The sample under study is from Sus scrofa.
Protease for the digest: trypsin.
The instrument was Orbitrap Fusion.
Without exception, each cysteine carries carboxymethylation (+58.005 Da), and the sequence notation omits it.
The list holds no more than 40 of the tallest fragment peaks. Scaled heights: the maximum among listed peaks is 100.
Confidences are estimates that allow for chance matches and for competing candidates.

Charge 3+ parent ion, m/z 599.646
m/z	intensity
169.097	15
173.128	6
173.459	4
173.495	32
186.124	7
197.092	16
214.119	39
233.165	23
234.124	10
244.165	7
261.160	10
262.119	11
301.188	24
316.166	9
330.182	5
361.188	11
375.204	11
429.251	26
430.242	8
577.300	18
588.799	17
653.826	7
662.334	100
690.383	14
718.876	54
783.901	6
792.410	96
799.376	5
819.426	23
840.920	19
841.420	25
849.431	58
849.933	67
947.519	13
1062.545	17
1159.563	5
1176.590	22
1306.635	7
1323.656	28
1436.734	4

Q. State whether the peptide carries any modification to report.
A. Modifications to report: none.

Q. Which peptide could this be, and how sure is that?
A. VNFIFNDKEIFEGPK
Assignment confidence: confident, 99%

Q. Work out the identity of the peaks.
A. 662.334 [y11^2+], 792.410 [y13^2+], 849.933 [y14^2+ isotope], 849.431 [y14^2+], 718.876 [y12^2+], 214.119 [b2], 1323.656 [y11], 841.420 [y14-NH3^2+ isotope], 301.188 [y3], 233.165 [internal FI-CO], 819.426 [y7], 1176.590 [y10], 840.920 [y14-NH3^2+], 577.300 [y5], 1062.545 [y9], 588.799 [y10^2+], 197.092 [b2-NH3], 690.383 [y6], 947.519 [y8], 262.119 [internal NF], 361.188 [b3], 375.204 [internal NFI], 234.124 [internal NF-CO], 261.160 [internal FI], 1306.635 [y11-NH3], 653.826 [y11-NH3^2+], 186.124 [a2], 244.165 [y2], 783.901 [y13-NH3^2+], 1159.563 [y10-NH3], 1436.734 [y12]

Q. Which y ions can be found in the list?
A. y2, y3, y5, y6, y7, y8, y9, y10, y11, y12, y13 and y14.